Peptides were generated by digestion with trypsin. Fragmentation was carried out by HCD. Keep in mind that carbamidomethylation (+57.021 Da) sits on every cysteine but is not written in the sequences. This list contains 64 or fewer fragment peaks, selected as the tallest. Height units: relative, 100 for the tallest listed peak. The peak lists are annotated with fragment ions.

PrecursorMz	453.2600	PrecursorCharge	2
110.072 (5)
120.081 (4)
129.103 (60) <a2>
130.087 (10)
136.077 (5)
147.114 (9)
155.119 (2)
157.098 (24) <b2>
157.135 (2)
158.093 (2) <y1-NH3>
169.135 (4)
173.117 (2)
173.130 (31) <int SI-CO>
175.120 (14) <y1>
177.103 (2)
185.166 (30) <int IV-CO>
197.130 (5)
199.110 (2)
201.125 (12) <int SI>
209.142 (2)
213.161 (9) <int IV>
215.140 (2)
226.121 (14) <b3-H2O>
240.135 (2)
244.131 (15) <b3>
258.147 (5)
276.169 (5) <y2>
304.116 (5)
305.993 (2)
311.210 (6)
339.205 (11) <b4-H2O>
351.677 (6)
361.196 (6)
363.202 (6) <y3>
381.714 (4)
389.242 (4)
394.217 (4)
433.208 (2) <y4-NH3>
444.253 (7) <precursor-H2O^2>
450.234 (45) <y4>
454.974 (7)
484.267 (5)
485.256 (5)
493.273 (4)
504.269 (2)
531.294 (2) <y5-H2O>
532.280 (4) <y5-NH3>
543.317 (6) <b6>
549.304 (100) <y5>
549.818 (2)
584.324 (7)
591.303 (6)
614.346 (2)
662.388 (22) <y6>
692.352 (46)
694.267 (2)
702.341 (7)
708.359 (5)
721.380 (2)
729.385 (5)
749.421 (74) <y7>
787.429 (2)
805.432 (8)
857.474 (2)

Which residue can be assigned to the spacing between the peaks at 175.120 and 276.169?
The spacing of 101.049 matches threonine (T), whose residue mass is 101.048.

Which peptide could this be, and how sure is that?
GVSIVSSTR
Estimated confidence: 0.99

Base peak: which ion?
m/z 549.304 represents y5, namely the last 5 residues (VSSTR), charge 1+.